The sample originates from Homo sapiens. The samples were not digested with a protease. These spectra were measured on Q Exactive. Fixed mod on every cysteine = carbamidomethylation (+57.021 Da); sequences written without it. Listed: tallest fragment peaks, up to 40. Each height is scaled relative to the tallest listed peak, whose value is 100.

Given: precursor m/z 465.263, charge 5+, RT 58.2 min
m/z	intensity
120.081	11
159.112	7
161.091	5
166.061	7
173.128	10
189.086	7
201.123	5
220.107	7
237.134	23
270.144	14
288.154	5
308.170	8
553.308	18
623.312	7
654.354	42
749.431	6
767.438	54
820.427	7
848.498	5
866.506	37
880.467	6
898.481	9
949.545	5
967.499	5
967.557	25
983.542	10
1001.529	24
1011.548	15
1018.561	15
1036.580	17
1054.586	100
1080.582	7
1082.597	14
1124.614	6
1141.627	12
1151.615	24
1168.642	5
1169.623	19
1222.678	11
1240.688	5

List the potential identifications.
VHASLDKFLASVSTVLTSKYR
Assignment confidence: 0.99

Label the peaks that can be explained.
{"y4": 553.308, "y5": 654.354, "y6": 767.438, "y7": 866.506, "y8": 967.557, "y9": 1054.586, "y11": 1240.688, "b2": 237.134, "b3": 308.170, "b6": 623.312, "b8": 898.481, "b10": 1082.597, "b11": 1169.623, "y6-H2O": 749.431, "y7-H2O": 848.498, "y8-H2O": 949.545, "y9-H2O": 1036.580, "y11-H2O": 1222.678, "b8-H2O": 880.467, "b11-H2O": 1151.615, "a11": 1141.627, "ST-CO internal": 161.091, "SL-CO internal": 173.128, "ST internal": 189.086, "SL internal": 201.123, "VST-H2O internal": 270.144, "VST internal": 288.154, "imm F": 120.081}

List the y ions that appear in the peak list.
y4, y5, y6, y7, y8, y9 and y11.

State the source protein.
Hemoglobin subunit alpha (HBA1, P69905), residues 122 to 142.

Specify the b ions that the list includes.
b2, b3, b6, b8, b10 and b11.